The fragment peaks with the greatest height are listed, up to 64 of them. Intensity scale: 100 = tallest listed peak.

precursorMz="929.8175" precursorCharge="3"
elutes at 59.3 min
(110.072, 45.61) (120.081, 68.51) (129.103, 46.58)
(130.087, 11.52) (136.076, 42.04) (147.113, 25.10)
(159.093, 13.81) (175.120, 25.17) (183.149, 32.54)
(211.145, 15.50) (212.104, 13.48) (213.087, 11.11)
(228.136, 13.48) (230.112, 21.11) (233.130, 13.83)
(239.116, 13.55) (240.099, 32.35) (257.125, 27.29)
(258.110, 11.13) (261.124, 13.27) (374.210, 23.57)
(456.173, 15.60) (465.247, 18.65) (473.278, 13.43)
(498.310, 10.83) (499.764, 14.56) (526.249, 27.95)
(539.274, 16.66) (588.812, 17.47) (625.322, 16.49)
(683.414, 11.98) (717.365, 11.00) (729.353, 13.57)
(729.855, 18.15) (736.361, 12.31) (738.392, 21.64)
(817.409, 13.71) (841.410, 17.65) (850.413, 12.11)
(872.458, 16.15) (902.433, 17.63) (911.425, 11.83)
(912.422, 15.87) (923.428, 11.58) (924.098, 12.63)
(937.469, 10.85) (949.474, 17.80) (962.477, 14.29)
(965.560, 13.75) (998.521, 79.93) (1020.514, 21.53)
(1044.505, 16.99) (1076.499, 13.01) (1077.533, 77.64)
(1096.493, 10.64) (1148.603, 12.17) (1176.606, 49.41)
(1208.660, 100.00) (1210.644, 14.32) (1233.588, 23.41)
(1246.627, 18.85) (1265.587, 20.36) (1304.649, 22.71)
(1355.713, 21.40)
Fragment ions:
147.113: y1 +K
526.249: y4 +YSE
625.322: y5 +V
998.521: y8 +PYL
499.764: y8^2
1208.660: y10 +PL
1355.713: y11 +F
465.247: b4
233.130: b4^2
736.361: b7 +PSS
949.474: b9 +VN
1020.514: b10 +A
1077.533: b11 +G
539.274: b11^2
1176.606: b12 +V
588.812: b12^2
1304.649: b13 +Q
129.103: y1-H2O
130.087: y1-NH3
1148.603: a12
183.149: int PL-CO
211.145: int PL
228.136: int VQ
257.125: int QQ
261.124: int PY
374.210: int LPY
473.278: int PYLV
683.414: int PLPYLV
110.072: H immonium
120.081: F immonium
136.076: Y immonium
Candidate: VDIHPSSVNAGVQQFPLPYLVYSEK (very high)
PTMs: none
Formula: C129H195N31O38
Calculated mass: 2786.4279 Da
Error: +1.0 ppm
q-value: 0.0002
Neutral mass: 2786.431 Da
Order not fixed by the main ion series: V1-H4, P5-S7, V8-N9, P16-L17, P18-L20, Y22-E24

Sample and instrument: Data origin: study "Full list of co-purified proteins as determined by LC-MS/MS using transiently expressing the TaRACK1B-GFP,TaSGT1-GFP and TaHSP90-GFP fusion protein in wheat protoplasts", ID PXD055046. The analysed material came from Triticum aestivum. The sample: material: protoplasts; genotype: transient expression of TaSGT1-GFP; treatment: bait TaSGT1-GFP; time: 16 h after transfection; extract: immunoprecipitation eluate. The digestion used trypsin. Fragmentation = HCD.